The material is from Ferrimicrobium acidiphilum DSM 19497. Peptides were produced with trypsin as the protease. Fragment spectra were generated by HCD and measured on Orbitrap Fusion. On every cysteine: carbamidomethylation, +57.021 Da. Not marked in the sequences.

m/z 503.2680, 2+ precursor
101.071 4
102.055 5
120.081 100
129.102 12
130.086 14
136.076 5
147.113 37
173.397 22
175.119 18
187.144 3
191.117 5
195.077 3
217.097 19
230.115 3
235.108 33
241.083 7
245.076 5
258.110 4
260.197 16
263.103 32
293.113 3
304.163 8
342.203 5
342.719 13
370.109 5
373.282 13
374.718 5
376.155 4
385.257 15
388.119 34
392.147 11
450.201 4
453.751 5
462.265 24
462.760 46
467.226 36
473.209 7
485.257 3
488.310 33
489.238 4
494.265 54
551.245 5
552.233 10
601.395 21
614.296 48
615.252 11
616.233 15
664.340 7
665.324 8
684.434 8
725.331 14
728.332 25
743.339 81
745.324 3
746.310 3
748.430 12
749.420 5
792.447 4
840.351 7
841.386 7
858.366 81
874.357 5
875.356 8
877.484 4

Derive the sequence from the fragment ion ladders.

The uncharged mass of the precursor at m/z 503.2680 (2+) is 1004.521 Da.

Beginning at water plus a proton (19.018), read the y ions from the C-terminus:
y1 147.113: +128.095 = K
y2 260.197: +113.084 = L/I
y3 373.282: +113.085 = L/I
y4 488.310: +115.028 = D
y5 601.395: +113.085 = L/I
y6 748.430: +147.035 = M(+15.99)
y7 877.484: +129.054 = E
Beyond the last y ion, up to the whole peptide (MH+): 128.04 = Q

The spectrum matches QEM(+15.99)IDLIK, whose calculated mass is 1004.521 Da. The mass differences alone cannot distinguish L from I.

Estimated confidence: very strong
Peak labels: y1 147.11 | y2 260.20 | y3 373.28 | y4 488.31 | y5 601.40 | y6 748.43 | y6++ 374.72 | y7 877.48 | b2 258.11 | y1-H2O 129.10 | y1-NH3 130.09 | y6-CH4SO 684.43 | y6-CH4SO++ 342.72 | b2-NH3 241.08 | b3-NH3 388.12 | b5-H2O 615.25 | b5-NH3 616.23 | b6-H2O 728.33 | a1 101.07 | a2 230.12 | p-H2O++ 494.27 | internal-IDL 342.20 | internal-M(+15.99)ID 376.16 | internal-M(+15.99)IDL 489.24 | E immonium 102.06